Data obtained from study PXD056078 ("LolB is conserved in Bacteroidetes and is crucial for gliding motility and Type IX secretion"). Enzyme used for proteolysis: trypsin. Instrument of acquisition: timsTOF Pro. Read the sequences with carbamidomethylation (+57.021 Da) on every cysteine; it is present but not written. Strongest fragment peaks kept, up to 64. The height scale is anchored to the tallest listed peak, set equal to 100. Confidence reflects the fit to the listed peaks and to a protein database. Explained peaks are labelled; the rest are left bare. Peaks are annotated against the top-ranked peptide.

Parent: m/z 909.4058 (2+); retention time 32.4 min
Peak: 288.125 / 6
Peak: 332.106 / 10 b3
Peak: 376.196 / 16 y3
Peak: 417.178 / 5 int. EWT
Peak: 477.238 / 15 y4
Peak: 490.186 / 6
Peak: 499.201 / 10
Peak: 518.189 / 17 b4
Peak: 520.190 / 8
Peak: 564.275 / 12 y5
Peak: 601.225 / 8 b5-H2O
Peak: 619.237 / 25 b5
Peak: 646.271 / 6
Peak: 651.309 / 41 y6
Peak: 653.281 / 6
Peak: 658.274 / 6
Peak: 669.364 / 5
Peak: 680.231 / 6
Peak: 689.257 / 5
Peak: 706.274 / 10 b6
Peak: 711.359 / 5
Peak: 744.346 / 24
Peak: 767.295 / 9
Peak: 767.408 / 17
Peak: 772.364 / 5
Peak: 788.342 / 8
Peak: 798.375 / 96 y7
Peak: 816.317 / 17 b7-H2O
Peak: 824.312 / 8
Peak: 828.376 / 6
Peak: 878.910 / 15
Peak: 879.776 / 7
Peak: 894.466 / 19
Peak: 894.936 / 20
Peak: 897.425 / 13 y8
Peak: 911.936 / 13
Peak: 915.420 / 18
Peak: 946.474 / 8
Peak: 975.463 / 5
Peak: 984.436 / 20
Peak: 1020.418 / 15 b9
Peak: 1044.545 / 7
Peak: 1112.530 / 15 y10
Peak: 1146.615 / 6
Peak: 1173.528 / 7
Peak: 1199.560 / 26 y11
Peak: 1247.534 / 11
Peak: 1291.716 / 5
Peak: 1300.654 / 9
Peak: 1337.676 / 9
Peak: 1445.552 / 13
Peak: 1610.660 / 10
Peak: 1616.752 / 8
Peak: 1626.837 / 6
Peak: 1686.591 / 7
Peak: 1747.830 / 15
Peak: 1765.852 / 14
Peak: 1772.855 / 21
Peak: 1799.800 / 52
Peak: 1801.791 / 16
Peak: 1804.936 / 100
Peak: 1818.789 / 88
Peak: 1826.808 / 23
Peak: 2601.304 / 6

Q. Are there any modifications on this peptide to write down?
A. No.

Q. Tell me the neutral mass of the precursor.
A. 1816.797 Da, found by subtracting 1.00728 from the m/z and multiplying the difference by 2.

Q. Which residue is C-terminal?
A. The residue is arginine (R).

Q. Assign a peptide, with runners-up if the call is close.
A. SDEWTSQSVFSSTSNR [very high]

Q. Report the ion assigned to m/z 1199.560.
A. m/z 1199.560 is labelled y11, which refers to the last 11 residues (SQSVFSSTSNR), charge 1+.